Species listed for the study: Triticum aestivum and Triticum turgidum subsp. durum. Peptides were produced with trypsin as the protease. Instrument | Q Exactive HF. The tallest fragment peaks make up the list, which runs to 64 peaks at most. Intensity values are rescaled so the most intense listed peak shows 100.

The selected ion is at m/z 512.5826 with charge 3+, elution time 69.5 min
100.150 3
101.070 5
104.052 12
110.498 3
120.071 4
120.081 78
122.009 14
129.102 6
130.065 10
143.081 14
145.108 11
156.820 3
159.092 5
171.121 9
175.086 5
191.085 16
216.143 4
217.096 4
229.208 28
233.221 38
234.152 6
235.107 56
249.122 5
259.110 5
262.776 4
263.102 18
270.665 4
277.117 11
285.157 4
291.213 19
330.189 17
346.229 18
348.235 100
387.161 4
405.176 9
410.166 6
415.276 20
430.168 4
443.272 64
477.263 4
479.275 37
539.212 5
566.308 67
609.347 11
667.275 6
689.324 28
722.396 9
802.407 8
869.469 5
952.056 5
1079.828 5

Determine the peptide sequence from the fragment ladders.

Precursor m/z 512.5826, charge 3+, neutral mass 1534.726 Da.

y series | from C-terminus | start H2O + H+ (19.018):
y1 291.213: +272.195 = K(+144.10)
y2 348.235: +57.022 = G
y3 479.275: +131.040 = M
y4 566.308: +87.033 = S
y 722.396: +156.088 = a gap that could be R, or G + V
y 869.469: +147.073 = F
From the last y ion to the whole peptide (MH+): 666.26 = a gap, left open

b ions in order from the N-terminus, measured from a proton (1.007):
b2 263.102: +262.095 = a gap that could be C(+45.99) + L/I, or D + F, or M + M
b3 410.166: +147.064 = F
b4 539.212: +129.046 = E
b5 667.275: +128.063 = Q

So far the sequence reads [gap 262.095]FEQF[gap 156.088]SMGK(+144.10), with masses in place of the unread parts.

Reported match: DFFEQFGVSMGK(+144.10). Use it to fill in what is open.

Gap 262.095 -> DF (262.095)
Gap 156.088 -> GV (156.090)
The peptide's calculated mass is 1534.725 Da.

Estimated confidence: 0.99
Identified fragments: 101.070 (Imm-Q) | 104.052 (Imm-M) | 120.081 (Imm-F) | 145.108 (intact tag) | 235.107 (a2+) | 249.122 (internal-FE-CO) | 263.102 (b2+) | 277.117 (internal-FE) | 291.213 (y1+) | 348.235 (y2+) | 405.176 (internal-FEQ) | 410.166 (b3+) | 479.275 (y3+) | 539.212 (b4+) | 566.308 (y4+) | 667.275 (b5+) | 722.396 (y6+) | 869.469 (y7+)